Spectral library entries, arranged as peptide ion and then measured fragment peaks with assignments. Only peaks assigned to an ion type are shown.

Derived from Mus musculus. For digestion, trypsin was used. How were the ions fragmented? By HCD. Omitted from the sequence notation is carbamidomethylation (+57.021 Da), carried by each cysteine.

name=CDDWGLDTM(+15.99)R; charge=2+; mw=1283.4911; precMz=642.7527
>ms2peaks
133.0432 ... 432 a1
159.0921 ... 302 Imm-W
175.1193 ... 235 y1
276.0649 ... 432 b2
359.2041 ... 296 y3-64
391.0925 ... 999 b3
423.2038 ... 80 y3
474.2310 ... 300 y4-64
538.2281 ... 146 y4
587.3178 ... 138 y5-64
651.3129 ... 86 y5
708.3355 ... 733 y6
830.4148 ... 503 y7-64
945.4392 ... 464 y8-64
1009.4408 ... 105 y8
//
Posterior probability: 99%

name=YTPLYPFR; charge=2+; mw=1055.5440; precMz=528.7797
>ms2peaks
120.0810 ... 85 Imm-F
136.0757 ... 555 Imm-Y
175.1190 ... 160 y1
237.1233 ... 460 a2
265.1184 ... 91 b2
374.2068 ... 69 internal PLY
396.7237 ... 202 y6(2+)
402.2145 ... 179 y3-17
419.2401 ... 504 y3
565.2761 ... 64 y4-17
582.3035 ... 891 y4
695.3872 ... 494 y5
792.4403 ... 999 y6
//
Posterior probability: 99%

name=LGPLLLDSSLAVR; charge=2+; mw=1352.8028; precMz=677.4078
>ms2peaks
175.1191 ... 201 y1
183.1491 ... 516 internal PL-28
211.1441 ... 354 internal PL
268.1652 ... 374 b3
353.2535 ... 312 a4
381.2480 ... 146 b4
466.3397 ... 182 a5
494.3326 ... 156 b5
632.3722 ... 504 y6
747.3988 ... 784 y7
860.4850 ... 999 y8
973.5710 ... 993 y9
//
Posterior probability: 99%